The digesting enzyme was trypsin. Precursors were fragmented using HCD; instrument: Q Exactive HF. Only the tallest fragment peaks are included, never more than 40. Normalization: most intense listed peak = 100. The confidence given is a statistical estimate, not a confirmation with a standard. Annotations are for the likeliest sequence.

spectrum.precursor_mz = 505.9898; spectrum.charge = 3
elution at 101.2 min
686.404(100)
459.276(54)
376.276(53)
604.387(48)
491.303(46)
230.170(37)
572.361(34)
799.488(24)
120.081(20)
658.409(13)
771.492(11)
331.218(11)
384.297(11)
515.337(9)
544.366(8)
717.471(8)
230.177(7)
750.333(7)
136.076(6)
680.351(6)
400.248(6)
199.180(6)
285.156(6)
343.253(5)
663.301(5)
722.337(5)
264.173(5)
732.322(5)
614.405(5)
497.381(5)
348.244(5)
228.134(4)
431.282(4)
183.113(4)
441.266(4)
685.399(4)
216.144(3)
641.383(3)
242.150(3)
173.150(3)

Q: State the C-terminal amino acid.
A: Lysine [K].

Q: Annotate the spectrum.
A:
| m/z | ion |
|---|---|
| 376.276 | y1 +K[TMT6plex] |
| 491.303 | y2 +D |
| 604.387 | y3 +L |
| 717.471 | y4 +L |
| 331.218 | b1 +[TMT6plex]-T |
| 459.276 | b2 +Q |
| 572.361 | b3 +L |
| 686.404 | b4 +N |
| 799.488 | b5 +L |
| 441.266 | b2-H2O |
| 431.282 | a2 |
| 544.366 | a3 |
| 658.409 | a4 |
| 771.492 | a5 |
| 228.134 | int LN |
| 242.150 | int QL |
| 230.170 | intact tag |

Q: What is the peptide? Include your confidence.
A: [TMT6plex]-TQLNLLLDK[TMT6plex] (secure)

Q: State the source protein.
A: Unconventional myosin-VI (MYO6, Q9UM54), residues 649 to 657.

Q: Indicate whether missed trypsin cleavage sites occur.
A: None present.

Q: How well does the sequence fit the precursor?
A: By calculation the m/z is 505.9885, which means an error of +2.5 ppm.

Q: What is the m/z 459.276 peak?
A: m/z 459.276: b2, the first 2 residues (TQ), charge 1+.